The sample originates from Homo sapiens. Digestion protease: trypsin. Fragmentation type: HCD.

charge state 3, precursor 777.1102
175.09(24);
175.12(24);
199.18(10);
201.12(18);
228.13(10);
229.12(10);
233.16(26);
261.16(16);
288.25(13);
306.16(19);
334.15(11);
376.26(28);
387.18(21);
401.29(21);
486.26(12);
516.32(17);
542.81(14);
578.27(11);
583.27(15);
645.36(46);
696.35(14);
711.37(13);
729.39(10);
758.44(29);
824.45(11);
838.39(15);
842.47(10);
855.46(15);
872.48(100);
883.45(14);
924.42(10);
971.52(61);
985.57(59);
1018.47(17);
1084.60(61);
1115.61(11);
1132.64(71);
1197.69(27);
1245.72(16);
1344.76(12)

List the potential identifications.
FLKPQDIEIIFINIEDLLR
Certainty: near certain, 99%

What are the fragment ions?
[(175.12, "y1+"), (201.12, "internal DI-CO"), (228.13, "internal IN"), (229.12, "internal DI"), (233.16, "a2+"), (261.16, "b2+"), (401.29, "y3+"), (486.26, "b8++"), (516.32, "y4+"), (542.81, "b9++"), (645.36, "y5+"), (696.35, "internal PQDIEI"), (729.39, "b6+"), (758.44, "y6+"), (842.47, "b7+"), (855.46, "y7-NH3+"), (872.48, "y7+"), (971.52, "b8+"), (985.57, "y8+"), (1084.60, "b9+"), (1115.61, "y9-NH3+"), (1132.64, "y9+"), (1197.69, "b10+"), (1245.72, "y10+"), (1344.76, "b11+")]

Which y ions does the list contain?
y1, y3, y4, y5, y6, y7, y8, y9 and y10.

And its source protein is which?
Proto-oncogene vav (VAV1, P15498), residues 227 to 245.

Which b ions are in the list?
b2, b6, b7, b8, b9, b10 and b11.